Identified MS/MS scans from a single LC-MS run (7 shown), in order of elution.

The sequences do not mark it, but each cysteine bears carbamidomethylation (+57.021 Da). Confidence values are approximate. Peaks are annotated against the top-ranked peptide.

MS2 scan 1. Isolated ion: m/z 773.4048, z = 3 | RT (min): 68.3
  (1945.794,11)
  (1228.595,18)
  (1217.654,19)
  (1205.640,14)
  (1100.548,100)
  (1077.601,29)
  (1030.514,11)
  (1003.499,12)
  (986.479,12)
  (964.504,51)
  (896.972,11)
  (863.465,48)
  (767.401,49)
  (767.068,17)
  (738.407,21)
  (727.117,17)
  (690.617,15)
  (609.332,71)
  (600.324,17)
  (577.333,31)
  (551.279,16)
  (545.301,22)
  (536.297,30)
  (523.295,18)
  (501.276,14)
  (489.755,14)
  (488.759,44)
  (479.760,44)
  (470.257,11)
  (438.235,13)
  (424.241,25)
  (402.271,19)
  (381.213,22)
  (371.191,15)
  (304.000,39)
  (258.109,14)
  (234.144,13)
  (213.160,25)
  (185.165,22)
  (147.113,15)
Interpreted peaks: 147.113 -> y1+, 402.271 -> y4+, 1003.499 -> y9+, 1100.548 -> y10+, 1228.595 -> y11+, 738.407 -> b6+, 438.235 -> b7++, 488.759 -> b8++, 545.301 -> b9++, 1217.654 -> b10+, 609.332 -> b10++, 986.479 -> y9-NH3+, 479.760 -> b8-H2O++, 536.297 -> b9-H2O++, 600.324 -> b10-H2O++, 767.068 -> prec-H2O+++, 767.401 -> prec-NH3+++, 258.109 -> int DAA, 371.191 -> int DAAL
Interpretation: RPVAQWHTLQPEEEVDAALK as its M+1 isotope
Match confidence: fairly high, 90%
PTMs: none; Calculated monoisotopic mass: 2316.1862 Da; Bonds covered: 8 of 19; Protein match: Synaptotagmin Va (syt5a, A0A8M1NEH4); Order taken from the database: R1-W6, E12-D16, A17-L19

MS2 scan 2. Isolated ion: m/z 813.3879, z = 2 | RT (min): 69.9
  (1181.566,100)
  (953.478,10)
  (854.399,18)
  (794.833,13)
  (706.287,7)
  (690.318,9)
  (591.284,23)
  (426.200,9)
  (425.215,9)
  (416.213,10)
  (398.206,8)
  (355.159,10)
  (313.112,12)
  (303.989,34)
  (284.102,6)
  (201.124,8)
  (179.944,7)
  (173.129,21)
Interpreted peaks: 425.215 -> y3+, 854.399 -> y7+, 953.478 -> y8+, 1181.566 -> y10+, 591.284 -> y10++, 201.124 -> b2+, 355.159 -> b4-H2O+, 426.200 -> b5-H2O+, 173.129 -> a2+
Interpretation: SLDGAPMVNISDYSR as its M+1 isotope
Match confidence: fairly high, 90%
PTMs: none; Calculated monoisotopic mass: 1623.7563 Da; Bonds covered: 5 of 14; Protein match: Band 4.1-like protein 2 isoform X1 (wu:fi46h04, A0AC58I782); Order taken from the database: S1-L2, D3-A5, P6-M7, N9-D12, Y13-R15

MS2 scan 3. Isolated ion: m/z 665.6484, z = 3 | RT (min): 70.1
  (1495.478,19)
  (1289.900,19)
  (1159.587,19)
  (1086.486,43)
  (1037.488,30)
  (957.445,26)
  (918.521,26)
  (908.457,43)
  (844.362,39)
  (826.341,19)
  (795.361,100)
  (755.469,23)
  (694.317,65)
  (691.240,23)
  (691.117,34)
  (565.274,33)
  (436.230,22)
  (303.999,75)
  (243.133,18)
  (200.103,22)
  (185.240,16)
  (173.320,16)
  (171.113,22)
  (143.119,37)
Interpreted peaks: 436.230 -> y3+, 565.274 -> y4+, 694.317 -> y5+, 795.361 -> y6+, 908.457 -> y7+, 1037.488 -> y8+, 844.362 -> b9+, 957.445 -> b10+, 1086.486 -> b11+, 826.341 -> b9-H2O+, 243.133 -> int IE
Interpretation: AGGGDHFTTIELTEENFR as its M+1 isotope
Match confidence: fairly high, 90%
PTMs: none; Calculated monoisotopic mass: 1992.9177 Da; Bonds covered: 7 of 17; Protein match: ERC protein 2 isoform X1 (erc2, A0AB32U3W7); Order taken from the database: A1-T9, N16-R18

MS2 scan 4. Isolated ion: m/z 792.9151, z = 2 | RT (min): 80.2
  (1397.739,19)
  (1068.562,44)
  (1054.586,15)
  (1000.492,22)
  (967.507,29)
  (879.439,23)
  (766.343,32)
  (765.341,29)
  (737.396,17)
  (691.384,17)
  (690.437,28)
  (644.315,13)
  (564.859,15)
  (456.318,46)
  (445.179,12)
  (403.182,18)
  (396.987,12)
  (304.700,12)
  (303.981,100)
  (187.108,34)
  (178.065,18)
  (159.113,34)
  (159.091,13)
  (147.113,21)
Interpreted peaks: 147.113 -> y1+, 967.507 -> y9+, 1068.562 -> y10+, 1397.739 -> y13+, 187.108 -> b2+, 403.182 -> b4+, 159.113 -> a2+
Interpretation: SVTDLTFESITTAAK as its M+1 isotope
Match confidence: fairly high, 90%
PTMs: none; Calculated monoisotopic mass: 1582.8090 Da; Bonds covered: 5 of 14; Protein match: Uncharacterized protein map1ab isoform X1 (map1ab, A0AC58IY35); Order taken from the database: S1-V2, T3-D4, F7-A14

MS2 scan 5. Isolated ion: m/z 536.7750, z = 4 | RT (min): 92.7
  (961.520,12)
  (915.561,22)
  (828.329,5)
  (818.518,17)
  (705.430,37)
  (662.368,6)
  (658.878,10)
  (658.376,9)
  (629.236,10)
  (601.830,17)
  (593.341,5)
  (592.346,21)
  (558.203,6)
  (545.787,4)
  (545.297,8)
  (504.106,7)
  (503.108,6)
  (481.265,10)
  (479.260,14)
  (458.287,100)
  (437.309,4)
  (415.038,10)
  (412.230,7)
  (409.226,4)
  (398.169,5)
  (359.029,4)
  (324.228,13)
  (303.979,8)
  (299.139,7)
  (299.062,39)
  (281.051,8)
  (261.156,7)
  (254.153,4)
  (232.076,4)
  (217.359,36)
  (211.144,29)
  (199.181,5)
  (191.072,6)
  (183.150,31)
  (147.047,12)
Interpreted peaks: 412.230 -> y3+, 662.368 -> y5+, 961.520 -> y8+, 481.265 -> y8++, 545.297 -> y9++, 601.830 -> y10++, 658.376 -> y11++, 232.076 -> b2+, 558.203 -> b4+, 629.236 -> b5+, 828.329 -> b7+, 658.878 -> y11++ 13C
Interpretation: ACYYAAQIIQGLEHLHQK as its M+1 isotope
Match confidence: high, 99%
PTMs: only the fixed ones; Calculated monoisotopic mass: 2142.0680 Da; Bonds covered: 9 of 17; Protein match: G protein-coupled receptor kinase (grk1a, Q1XHM0); Order taken from the database: A1-C2, A6-Q7, G11-E13, H14-L15, H16-K18

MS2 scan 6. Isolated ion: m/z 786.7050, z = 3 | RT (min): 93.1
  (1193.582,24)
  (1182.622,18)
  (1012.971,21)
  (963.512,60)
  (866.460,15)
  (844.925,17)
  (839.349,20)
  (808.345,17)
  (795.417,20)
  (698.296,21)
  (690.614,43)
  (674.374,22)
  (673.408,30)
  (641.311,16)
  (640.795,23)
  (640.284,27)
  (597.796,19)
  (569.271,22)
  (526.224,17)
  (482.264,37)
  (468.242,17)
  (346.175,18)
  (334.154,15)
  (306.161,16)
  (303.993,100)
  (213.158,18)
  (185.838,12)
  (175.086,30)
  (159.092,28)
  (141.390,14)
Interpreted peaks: 468.242 -> y4+, 795.417 -> y7+, 866.460 -> y8+, 963.512 -> y9+, 482.264 -> y9++, 1193.582 -> y11+, 334.154 -> b2+, 808.345 -> b6+, 526.224 -> b8++, 640.284 -> b10++, 839.349 -> b14++, 306.161 -> a2+, 213.158 -> int LV, 159.092 -> immonium W
Interpretation: FWAHEHWGLDDPADLVSFSK as its M+1 isotope
Match confidence: high, 99%
PTMs: none; Calculated monoisotopic mass: 2356.0913 Da; Bonds covered: 10 of 19; Protein match: 4-aminobutyrate aminotransferase, mitochondrial isoform X1 (abat, A0AC58IH31); Order taken from the database: F1-W2, A3-H6, W7-G8, L15-V16, S17-K20

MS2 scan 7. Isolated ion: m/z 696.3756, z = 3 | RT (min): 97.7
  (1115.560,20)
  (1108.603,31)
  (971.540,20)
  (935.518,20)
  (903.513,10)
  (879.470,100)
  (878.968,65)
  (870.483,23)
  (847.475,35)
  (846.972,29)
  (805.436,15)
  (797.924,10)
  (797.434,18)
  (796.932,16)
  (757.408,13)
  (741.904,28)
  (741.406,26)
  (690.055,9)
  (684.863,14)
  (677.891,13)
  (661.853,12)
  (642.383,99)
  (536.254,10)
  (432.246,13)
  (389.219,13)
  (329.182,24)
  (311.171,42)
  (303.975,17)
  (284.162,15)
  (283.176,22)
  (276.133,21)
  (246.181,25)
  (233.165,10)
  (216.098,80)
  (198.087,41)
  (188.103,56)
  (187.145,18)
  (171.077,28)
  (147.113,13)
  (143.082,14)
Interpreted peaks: 147.113 -> y1+, 246.181 -> y2+, 432.246 -> y4+, 642.383 -> y6+, 757.408 -> y7+, 971.540 -> y9+, 1108.603 -> y10+, 684.863 -> y12++, 741.406 -> y13++, 805.436 -> y14++, 878.968 -> y15++, 935.518 -> y16++, 216.098 -> b2+, 329.182 -> b3+, 846.972 -> y15-CH4SO++, 903.513 -> y16-CH4SO++, 198.087 -> b2-H2O+, 311.171 -> b3-H2O+, 188.103 -> a2+, 276.133 -> int FQ, 389.219 -> int IFQ, 536.254 -> int FQLM(+15.99), 741.904 -> y13++ 13C, 847.475 -> y15-CH4SO++ 13C, 879.470 -> y15++ 13C
Interpretation: NTIFQLM(+15.99)IHTLDPLGEVK as its M+2 isotope
Match confidence: high, 99%
PTMs: oxidation on M7; Calculated monoisotopic mass: 2084.0976 Da; Bonds covered: 12 of 17; Protein match: Sodium/potassium/calcium exchanger 1 (slc24a1, A0A8M9Q2S5); Order taken from the database: N1-T2, M7-I8, T10-L11, P13-L14, G15-E16

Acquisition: The sample was obtained from Danio rerio. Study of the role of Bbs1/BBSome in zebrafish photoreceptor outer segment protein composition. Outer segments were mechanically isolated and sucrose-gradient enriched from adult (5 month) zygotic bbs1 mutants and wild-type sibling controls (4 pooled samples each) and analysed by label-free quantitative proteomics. The sample: material: photoreceptor outer segments (retina); genotype: wild type sibling; time: adult, 5 months; extract: sucrose gradient enriched outer segments. Digestion enzyme: trypsin. Instrument: Q Exactive HF; fragmentation: HCD.